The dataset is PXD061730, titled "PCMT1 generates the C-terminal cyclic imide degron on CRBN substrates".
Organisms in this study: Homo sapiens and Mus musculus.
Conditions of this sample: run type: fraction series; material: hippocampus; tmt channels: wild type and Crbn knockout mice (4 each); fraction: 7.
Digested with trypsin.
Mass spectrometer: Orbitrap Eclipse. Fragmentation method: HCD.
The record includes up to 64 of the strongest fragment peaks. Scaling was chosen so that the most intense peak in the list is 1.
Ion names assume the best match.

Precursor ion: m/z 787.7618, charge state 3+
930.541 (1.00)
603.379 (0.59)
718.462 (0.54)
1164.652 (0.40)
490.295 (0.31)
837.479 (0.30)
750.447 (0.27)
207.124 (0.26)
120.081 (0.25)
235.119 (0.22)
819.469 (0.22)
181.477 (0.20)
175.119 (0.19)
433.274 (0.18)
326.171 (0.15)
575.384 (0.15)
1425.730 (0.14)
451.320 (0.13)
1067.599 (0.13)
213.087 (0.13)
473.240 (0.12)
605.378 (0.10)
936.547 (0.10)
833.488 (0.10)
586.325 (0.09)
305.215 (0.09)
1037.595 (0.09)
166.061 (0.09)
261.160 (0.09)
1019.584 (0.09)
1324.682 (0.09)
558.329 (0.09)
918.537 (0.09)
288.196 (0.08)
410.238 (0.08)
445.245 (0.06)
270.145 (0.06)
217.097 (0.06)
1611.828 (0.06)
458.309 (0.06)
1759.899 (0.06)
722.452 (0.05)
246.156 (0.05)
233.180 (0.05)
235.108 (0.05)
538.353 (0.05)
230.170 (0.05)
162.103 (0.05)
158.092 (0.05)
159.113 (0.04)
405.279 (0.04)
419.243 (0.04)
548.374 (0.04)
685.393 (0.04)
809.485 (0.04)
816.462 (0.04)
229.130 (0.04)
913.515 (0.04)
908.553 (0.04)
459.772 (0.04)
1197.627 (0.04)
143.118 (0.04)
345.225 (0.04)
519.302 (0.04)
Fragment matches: [(120.081, "imm. F"), (158.092, "y1-NH3"), (175.119, "y1"), (207.124, "int. PH-CO"), (213.087, "int. PD"), (217.097, "int. FS-H2O"), (229.130, "y2-NH3"), (235.108, "int. FS"), (235.119, "int. PH"), (246.156, "y2"), (261.160, "int. IF"), (305.215, "whole tag"), (326.171, "int. PDI"), (345.225, "y3"), (405.279, "a1"), (433.274, "b1"), (458.309, "y4"), (473.240, "int. PDIF"), (490.295, "b2"), (575.384, "a3"), (586.325, "int. PDIFL"), (603.379, "b3"), (605.378, "y5"), (685.393, "int. PDIFLV"), (718.462, "y6"), (722.452, "a4"), (750.447, "b4"), (809.485, "a5"), (816.462, "y7-NH3"), (819.469, "b5-H2O"), (833.488, "y7"), (837.479, "b5"), (908.553, "a6"), (913.515, "y8-NH3"), (918.537, "b6-H2O"), (930.541, "y8"), (936.547, "b6"), (1019.584, "b7-H2O"), (1037.595, "b7"), (1067.599, "y9"), (1164.652, "y10"), (1197.627, "b8"), (1324.682, "y11"), (1425.730, "y12"), (1611.828, "y14")]
Peptide call: (+304.21)-QGIFSVTC(+57.02)PHPDIFLVAR (high, 99%)
Formula: C102[13C]7H170N26[15N]2O28S
Precursor error: +0.0 ppm
Bonds covered: 17 of 17
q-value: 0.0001
Observed mass: 2360.264 Da
Order not shown by the fragments: none